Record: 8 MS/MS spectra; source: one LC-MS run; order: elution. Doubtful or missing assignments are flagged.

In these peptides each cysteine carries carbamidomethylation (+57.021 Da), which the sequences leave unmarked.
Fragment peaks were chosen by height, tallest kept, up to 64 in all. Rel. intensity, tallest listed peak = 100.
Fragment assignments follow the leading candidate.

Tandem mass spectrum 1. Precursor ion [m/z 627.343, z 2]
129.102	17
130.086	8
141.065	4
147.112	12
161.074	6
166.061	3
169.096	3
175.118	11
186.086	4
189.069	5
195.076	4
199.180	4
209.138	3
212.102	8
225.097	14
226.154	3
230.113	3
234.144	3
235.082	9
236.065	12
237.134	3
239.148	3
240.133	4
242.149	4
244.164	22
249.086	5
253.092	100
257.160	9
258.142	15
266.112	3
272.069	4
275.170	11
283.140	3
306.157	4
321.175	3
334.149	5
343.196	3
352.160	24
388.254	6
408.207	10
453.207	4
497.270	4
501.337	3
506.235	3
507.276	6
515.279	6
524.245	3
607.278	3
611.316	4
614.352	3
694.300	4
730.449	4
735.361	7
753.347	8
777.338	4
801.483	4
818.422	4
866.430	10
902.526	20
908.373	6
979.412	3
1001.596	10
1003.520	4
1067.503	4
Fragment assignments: b2 (253.092); b3 (352.160); y8 (902.526); y1-18 (129.102); y2-17 (258.142); a2 (225.097); y1 (147.112); y2 (275.170); y9 (1001.596); b8 (866.430); y2-18 (257.160); b2-18 (235.082); TQ-18 internal (212.102); b7 (753.347); y1-17 (130.086); y3 (388.254); b3-18 (334.149); y6 (730.449); QL internal (242.149); y7 (801.483); b4 (453.207); b5 (524.245); TQ internal (230.113); HV internal (237.134); y4 (501.337); b5-18 (506.235); HV-28 internal (209.138); TQL internal (343.196); b6-18 (607.278)
Proposed peptide: DHVTATQLIQK - 99%
Modified residues: none
Share of listed intensity explained: 64%
Taxon: Mus musculus
Probable co-eluting peptide: GMGGAM(ox)DLVSSSK (2+, m/z 628.28): b2 (189.069); y2 (234.144); y3 (321.175); y4 (408.207); y5 (507.276); y11 (1067.503)

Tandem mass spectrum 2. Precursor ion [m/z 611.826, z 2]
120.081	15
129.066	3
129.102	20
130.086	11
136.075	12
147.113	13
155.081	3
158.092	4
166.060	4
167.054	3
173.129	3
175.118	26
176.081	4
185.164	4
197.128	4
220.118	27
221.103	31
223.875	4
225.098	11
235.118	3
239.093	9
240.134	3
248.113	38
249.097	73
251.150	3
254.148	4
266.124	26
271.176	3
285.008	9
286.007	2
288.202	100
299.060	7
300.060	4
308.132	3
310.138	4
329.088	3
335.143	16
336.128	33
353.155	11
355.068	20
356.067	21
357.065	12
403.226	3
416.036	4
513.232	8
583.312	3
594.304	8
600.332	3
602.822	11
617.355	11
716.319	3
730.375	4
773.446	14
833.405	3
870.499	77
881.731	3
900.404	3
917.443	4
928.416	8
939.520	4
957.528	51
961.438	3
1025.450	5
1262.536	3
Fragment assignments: y2 (288.202); y8 (870.499); b2-17 (249.097); y9 (957.528); b2-18 (248.113); b3-17 (336.128); b2 (266.124); y1 (175.118); b3-18 (335.143); y7 (773.446); HS internal (225.098); precursor-18(2+) (602.822); y5 (617.355); b3 (353.155); y1-17 (158.092); b9-18 (917.443); y9-18 (939.520); PGV internal (254.148); y2-17 (271.176); y3 (403.226); PG internal (155.081); y5-17 (600.332)
Proposed peptide: QHSPGVLTDLR - 99%
Modified residues: none
Share of listed intensity explained: 62%
Taxon: Mus musculus

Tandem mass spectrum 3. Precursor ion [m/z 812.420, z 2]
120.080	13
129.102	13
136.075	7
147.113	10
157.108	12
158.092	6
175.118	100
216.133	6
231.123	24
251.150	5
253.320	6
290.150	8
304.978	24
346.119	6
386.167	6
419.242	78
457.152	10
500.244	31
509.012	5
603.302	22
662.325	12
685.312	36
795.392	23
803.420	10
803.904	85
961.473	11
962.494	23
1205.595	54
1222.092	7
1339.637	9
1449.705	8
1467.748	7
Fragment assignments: y1 (175.118); precursor-17(2+) (803.904); y3 (419.242); b10 (1205.595); b10(2+) (603.302); y1-18 (157.108); y5 (662.325); y8 (961.473); precursor-18(2+) (803.420); y1-17 (158.092); HL internal (251.150)
Proposed peptide: RQQHLGLEQDMLR - 90%
Modified residues: none
Share of listed intensity explained: 58%
Taxon: Mus musculus

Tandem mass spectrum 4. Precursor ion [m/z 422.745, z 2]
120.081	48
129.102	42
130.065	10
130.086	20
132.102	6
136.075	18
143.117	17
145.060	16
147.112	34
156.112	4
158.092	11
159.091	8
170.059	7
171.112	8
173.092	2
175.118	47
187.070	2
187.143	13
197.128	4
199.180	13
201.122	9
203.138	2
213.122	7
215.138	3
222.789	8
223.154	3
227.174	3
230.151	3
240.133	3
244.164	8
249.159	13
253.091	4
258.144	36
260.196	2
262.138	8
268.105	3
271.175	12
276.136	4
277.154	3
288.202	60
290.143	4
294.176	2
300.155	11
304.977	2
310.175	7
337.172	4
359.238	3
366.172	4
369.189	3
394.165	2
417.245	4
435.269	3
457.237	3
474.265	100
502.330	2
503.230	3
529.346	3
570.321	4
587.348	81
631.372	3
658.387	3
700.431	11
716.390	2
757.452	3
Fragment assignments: y4 (474.265); y5 (587.348); y2 (288.202); y1 (175.118); b3 (258.144); GL-28 internal (143.117); b2 (145.060); LL-28 internal (199.180); y2-17 (271.175); y6 (700.431); y1-17 (158.092); LGE internal (300.155); GL internal (171.112); y5-17 (570.321); y3 (417.245); b3-18 (240.133); y7 (757.452); LL internal (227.174); y4-17 (457.237); a3 (230.151); y5(2+) (294.176); GE internal (187.070)
Proposed peptide: SGLLGELR - 99%
Modified residues: none
Share of listed intensity explained: 57%
Taxon: Mus musculus

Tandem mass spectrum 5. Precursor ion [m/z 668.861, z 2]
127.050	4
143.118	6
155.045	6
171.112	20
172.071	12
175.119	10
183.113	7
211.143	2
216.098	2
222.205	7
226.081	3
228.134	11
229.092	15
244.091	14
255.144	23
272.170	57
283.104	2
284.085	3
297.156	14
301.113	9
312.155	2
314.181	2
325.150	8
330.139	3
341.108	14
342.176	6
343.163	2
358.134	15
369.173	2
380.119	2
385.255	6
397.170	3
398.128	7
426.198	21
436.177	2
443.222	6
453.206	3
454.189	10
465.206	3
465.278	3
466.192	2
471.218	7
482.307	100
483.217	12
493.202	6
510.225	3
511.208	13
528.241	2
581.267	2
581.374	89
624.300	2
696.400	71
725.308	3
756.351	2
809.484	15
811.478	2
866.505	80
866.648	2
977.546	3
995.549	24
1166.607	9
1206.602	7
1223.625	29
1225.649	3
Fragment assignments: y4 (482.307); y5 (581.374); y8 (866.505); y6 (696.400); y2 (272.170); y12 (1223.625); y9 (995.549); y2-17 (255.144); b2 (171.112); GGNE internal (358.134); y7 (809.484); GGN internal (229.092); NE internal (244.091); b6-17 (511.208); GN internal (172.071); b3 (228.134); b5-17 (454.189); y1 (175.119); GNE internal (301.113); y11 (1166.607); b4-17 (325.150); y12-17 (1206.602); b5 (471.218); a5 (443.222); b4 (342.176); a2 (143.118); y3 (385.255); NE-18 internal (226.081); b6-18 (510.225); b5-18 (453.206); y4-17 (465.278); y9-18 (977.546); DVP internal (312.155); PI internal (211.143); b7-17 (624.300); b6 (528.241); GNE-18 internal (283.104); a4 (314.181); b8 (756.351); NE-28 internal (216.098)
Proposed peptide: IGGNEGIDVPIPR - 99%
Modified residues: none
Share of listed intensity explained: 84%
Taxon: Mus musculus

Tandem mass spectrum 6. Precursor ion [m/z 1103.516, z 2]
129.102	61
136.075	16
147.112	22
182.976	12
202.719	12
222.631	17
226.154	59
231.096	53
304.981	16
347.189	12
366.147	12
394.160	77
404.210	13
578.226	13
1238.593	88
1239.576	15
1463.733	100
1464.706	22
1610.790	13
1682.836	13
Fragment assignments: y14 (1463.733); y12 (1238.593); b3 (394.160); y1-18 (129.102); PK internal (226.154); b2 (231.096); y1 (147.112); imm Y (136.075); y15 (1610.790); b5-18 (578.226); y4 (404.210); y3 (347.189); YMA internal (366.147)
Proposed peptide: TEYMAFPKPFESSSSLGAEK - 90%
Modified residues: none
Share of listed intensity explained: 84%
Taxon: Mus musculus

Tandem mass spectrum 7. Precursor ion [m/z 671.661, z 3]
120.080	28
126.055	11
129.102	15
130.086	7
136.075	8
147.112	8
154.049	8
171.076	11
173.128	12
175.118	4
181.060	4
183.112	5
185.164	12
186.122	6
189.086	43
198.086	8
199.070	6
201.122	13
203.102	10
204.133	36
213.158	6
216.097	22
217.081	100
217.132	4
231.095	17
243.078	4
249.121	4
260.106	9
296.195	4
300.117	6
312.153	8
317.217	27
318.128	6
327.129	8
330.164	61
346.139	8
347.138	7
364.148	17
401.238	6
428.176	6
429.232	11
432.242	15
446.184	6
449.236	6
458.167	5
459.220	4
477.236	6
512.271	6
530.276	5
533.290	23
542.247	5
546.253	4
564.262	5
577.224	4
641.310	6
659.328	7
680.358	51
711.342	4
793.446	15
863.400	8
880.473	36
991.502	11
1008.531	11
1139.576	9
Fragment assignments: b2 (217.081); b3 (330.164); y6 (680.358); a2 (189.086); y2 (204.133); y8 (880.473); imm F (120.080); y3 (317.217); y5 (533.290); SQ internal (216.097); TE internal (231.095); FTD internal (364.148); y7 (793.446); y4 (432.242); y1-18 (129.102); VT internal (201.122); LV-28 internal (185.164); VT-28 internal (173.128); b4 (429.232); y9-17 (991.502); y9 (1008.531); TE-28 internal (203.102); QM internal (260.106); y10 (1139.576); y1 (147.112); FTD-18 internal (346.139); SQ-18 internal (198.086); b3-18 (312.153); SQM internal (347.138); y1-17 (130.086); b6-18 (641.310); b2-18 (199.070); a4 (401.238); TES-18 internal (300.117); LV internal (213.158); SIFT internal (449.236); TES internal (318.128); y2-18 (186.122); TESQ internal (446.184); b5-18 (512.271); b5 (530.276); VT-18 internal (183.112); FT internal (249.121)
Proposed peptide: SELVTESQMQSIFTDIGK - 99%
Modified residues: none
Share of listed intensity explained: 85%
Taxon: Mus musculus

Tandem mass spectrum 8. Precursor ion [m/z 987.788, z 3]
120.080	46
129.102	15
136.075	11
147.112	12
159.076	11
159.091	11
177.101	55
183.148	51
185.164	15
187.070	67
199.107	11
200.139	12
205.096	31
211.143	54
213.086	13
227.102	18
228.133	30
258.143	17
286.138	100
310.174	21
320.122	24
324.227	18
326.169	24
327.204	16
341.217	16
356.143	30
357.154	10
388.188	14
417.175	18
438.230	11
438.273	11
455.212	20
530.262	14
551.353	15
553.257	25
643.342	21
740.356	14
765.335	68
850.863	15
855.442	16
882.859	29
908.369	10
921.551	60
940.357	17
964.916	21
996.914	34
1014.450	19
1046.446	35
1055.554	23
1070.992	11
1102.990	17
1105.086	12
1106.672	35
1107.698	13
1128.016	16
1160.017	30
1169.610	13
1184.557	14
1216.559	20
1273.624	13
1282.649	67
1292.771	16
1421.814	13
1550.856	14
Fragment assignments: LDG internal (286.138); y6 (765.335); a2 (177.101); imm F (120.080); y17(2+) (1046.446); y16(2+) (996.914); b2 (205.096); y19(2+) (1160.017); y14(2+) (882.859); y4 (553.257); DPL internal (326.169); b3 (320.122); y16-64(2+) (964.916); y2 (310.174); b6 (643.342); y20(2+) (1216.559); y17-64(2+) (1014.450); b4 (417.175); PLL internal (324.227); y18(2+) (1102.990); y19-64(2+) (1128.016); LLN internal (341.217); NLV internal (327.204); PLLNL internal (551.353); y1-18 (129.102); y14-64(2+) (850.863); b7-17 (740.356); b5 (530.262); y20-64(2+) (1184.557); y1 (147.112); y3 (438.230); y18-64(2+) (1070.992); imm Y (136.075)
Proposed peptide: GFDPLLNLVLDGTM(ox)EYMRDPDDQYK - 55% / GFDPLLNLVLDGTMEYM(ox)RDPDDQYK - 45%
The doubt is over which residue is modified.
Taxon: Mus musculus

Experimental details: Biological source: Mus musculus. Sample conditions: material: male germ cells; fraction: fraction 2. The digestion used trypsin. The peptide ions were fragmented by HCD; the mass spectrometer was Q Exactive HF.